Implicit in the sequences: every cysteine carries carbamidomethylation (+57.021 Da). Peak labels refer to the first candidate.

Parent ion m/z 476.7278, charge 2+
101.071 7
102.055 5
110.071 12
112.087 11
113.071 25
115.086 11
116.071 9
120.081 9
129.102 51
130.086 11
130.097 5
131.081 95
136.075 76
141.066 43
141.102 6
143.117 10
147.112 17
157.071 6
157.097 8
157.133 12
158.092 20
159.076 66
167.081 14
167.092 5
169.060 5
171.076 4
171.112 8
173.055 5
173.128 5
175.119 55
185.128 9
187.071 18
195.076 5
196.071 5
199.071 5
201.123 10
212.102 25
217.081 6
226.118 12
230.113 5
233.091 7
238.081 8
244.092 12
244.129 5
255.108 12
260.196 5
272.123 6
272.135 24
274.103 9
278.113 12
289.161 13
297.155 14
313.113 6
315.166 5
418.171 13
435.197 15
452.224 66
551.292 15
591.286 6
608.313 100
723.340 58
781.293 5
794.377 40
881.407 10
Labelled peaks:
608.313: y5+
131.081: a2+
136.075: Y immonium
159.076: b2+
452.224: y3+
723.340: y6+
175.119: y1+
129.102: int GV-CO
141.066: b2-H2O+
794.377: y7+
212.102: b3-H2O+
272.135: y2-NH3+
158.092: y1-NH3+
187.071: int AD
435.197: y3-NH3+
551.292: y4+
289.161: y2+
278.113: int YN
244.092: int ADG
112.087: R-NH3 immonium
881.407: y8+
274.103: int SAD
157.097: int GV
591.286: y5-NH3+
272.123: int DGV
173.055: int DG
230.113: b3+
Rank 1: ASADGVYNR 99%
PTMs: none
Chemical formula: C39H61N13O15
Mass error: +0.0 ppm
Matched intensity: 73%
Bond coverage: 8 of 8
Protein match: Bm2512 (bma-tppp-1, A0A0J9Y5E9)
Protein's organism: Brugia malayi
Neutral mass: 951.441 Da
Order taken from the database: none

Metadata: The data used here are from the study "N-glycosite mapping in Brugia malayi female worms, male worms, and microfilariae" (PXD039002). The sample under study is from Brugia malayi. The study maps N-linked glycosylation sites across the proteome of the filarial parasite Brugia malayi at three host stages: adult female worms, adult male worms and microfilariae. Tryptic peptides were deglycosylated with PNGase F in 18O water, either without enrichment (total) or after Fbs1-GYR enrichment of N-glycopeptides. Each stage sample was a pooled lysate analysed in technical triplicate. Conditions of this sample: material: microfilariae; time: microfilariae; treatment: PNGase F deglycosylation in 18O water; extract: total tryptic peptides (no enrichment). The peptides result from digestion with trypsin. Tandem mass spectra were obtained on Q Exactive by means of HCD fragmentation.